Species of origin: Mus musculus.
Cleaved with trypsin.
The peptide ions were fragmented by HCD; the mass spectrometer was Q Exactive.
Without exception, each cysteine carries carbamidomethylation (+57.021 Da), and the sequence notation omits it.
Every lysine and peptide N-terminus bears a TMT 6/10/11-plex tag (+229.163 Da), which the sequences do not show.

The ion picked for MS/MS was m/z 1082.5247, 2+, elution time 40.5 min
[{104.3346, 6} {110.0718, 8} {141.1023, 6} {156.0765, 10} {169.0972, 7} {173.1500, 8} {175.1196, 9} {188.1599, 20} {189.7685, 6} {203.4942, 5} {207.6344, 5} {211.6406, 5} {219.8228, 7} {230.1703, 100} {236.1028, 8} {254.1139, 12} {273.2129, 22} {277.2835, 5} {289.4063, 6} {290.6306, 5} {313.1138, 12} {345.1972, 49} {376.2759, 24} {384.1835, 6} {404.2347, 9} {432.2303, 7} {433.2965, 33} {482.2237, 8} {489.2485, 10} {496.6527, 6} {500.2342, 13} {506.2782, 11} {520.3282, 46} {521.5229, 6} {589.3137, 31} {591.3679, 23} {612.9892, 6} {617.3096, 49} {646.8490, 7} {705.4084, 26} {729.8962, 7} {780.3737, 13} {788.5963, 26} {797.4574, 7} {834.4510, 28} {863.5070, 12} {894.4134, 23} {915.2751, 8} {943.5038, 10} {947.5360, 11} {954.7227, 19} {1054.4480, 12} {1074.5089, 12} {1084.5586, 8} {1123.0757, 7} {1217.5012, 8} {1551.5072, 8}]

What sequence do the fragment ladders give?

The precursor, m/z 1082.5247 with charge state 2+, has neutral mass 2163.035 Da.

y ladder, read from the C-terminal end, beginning with water plus a proton (19.018):
y1 376.2759: +357.2581 = K(+229.16)
y2 433.2965: +57.0206 = G
y3 520.3282: +87.0317 = S
y4 591.3679: +71.0397 = A
y5 705.4084: +114.0405 = N
y6 834.4510: +129.0426 = E
y7 947.5360: +113.0850 = L/I
Gap between the last y ion and the whole peptide (MH+): 1216.51 = an open gap

Series: b; read from: N-terminus; start: a proton (1.007):
b1 345.1972: +344.1899 = D with the terminal +229.16
b2 432.2303: +87.0331 = S
b3 489.2485: +57.0182 = G
b4 617.3096: +128.0611 = Q
b5 780.3737: +163.0641 = Y
b6 894.4134: +114.0397 = N
b7 1054.4480: +160.0346 = C(+57.02)
b8 1217.5012: +163.0532 = Y

Answer: the peptide is DSGQYNCYIENASGK, with calculated mass 2163.031 Da. Caveat: nothing in these steps tells L from I.

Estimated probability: 99%
What each peak is: 230.17 is intact tag; 345.20 is b_1+; 617.31 is b_4+; 520.33 is y_3+; 433.30 is y_2+; 589.31 is a_4+; 834.45 is y_6+; 705.41 is y_5+; 376.28 is y_1+; 591.37 is y_4+; 894.41 is b_6+; 780.37 is b_5+; 1054.45 is b_7+; 947.54 is y_7+; 489.25 is b_3+; 404.23 is a_2+; 1217.50 is b_8+; 432.23 is b_2+